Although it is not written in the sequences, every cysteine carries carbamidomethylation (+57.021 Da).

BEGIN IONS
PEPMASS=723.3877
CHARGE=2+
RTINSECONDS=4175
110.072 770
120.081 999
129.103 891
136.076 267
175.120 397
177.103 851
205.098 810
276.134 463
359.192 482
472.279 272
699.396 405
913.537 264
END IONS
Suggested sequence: GFAADATIGVALPDK (0.90)
Chemical formula: C65H104N16O21
Monoisotopic mass: 1444.7562 Da
Precursor mass error: +3.2 ppm
Share of listed intensity explained: 79%
Backbone bonds with an ion: 6 of 14
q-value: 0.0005
Precursor neutral mass: 1444.761 Da
Fragment ions: 120.081 -> immonium F; 129.103 -> y_1-H2O; 177.103 -> a_2; 205.098 -> b_2; 276.134 -> b_3; 359.192 -> y_3; 472.279 -> y_4; 699.396 -> y_7; 913.537 -> y_9

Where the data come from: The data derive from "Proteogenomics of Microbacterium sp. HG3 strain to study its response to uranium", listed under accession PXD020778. The biological source of the sample is Microbacterium sp. Experimental condition: strain: HG3. Peptides were produced with trypsin as the protease. Spectra were acquired on Q Exactive HF.